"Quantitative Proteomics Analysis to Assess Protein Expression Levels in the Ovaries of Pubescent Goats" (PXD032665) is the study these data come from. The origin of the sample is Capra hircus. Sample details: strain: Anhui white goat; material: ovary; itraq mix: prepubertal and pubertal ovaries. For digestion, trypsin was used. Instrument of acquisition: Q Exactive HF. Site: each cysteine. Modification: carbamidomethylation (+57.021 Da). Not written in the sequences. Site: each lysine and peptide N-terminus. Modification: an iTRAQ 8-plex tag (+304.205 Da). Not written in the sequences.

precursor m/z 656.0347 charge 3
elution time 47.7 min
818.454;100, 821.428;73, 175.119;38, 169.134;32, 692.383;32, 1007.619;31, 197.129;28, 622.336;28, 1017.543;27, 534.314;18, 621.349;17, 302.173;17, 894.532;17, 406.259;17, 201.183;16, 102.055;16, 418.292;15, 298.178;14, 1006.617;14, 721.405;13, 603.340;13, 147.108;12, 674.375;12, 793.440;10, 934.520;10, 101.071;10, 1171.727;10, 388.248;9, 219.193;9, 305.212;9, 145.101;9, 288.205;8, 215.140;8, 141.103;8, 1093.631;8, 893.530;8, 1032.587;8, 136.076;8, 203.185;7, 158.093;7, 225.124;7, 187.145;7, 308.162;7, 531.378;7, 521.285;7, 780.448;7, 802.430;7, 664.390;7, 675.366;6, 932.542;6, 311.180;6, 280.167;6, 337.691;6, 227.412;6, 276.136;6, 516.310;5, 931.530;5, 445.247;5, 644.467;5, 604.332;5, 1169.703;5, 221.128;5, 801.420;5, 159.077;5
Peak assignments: y1 at 175.119, y4 at 521.285, y5 at 622.336, y6 at 721.405, y7 at 818.454, y8 at 931.530, y9 at 1032.587, b1 at 406.259, b2 at 534.314, b3 at 621.349, b4 at 692.383, b5 at 821.428, b6 at 934.520, y1-NH3 at 158.093, y7-NH3 at 801.420, b2-H2O at 516.310, b3-H2O at 603.340, b3-NH3 at 604.332, b4-H2O at 674.375, b4-NH3 at 675.366, b7-H2O at 1017.543, a4 at 664.390, a5 at 793.440, internal SA at 159.077, internal PV-CO at 169.134, internal IT-CO at 187.145, internal PV at 197.129, internal IT at 215.140, internal FQ at 276.136, internal PVT-H2O at 280.167, internal PVT at 298.178, internal PVTF at 445.247, imm Q at 101.071, imm E at 102.055, tag ion at 305.212, y8 iso1 at 932.542
Putative peptide: TQSAEITIPVTFQAR (secure)
Mods: only the fixed ones
Theoretical neutral mass: 1965.0838 Da
Precursor mass error: -0.8 ppm
Intensity explained: 69%
Bonds covered: 12 of 14
Precursor neutral mass: 1965.082 Da
Stretches of unproven order: F12-A14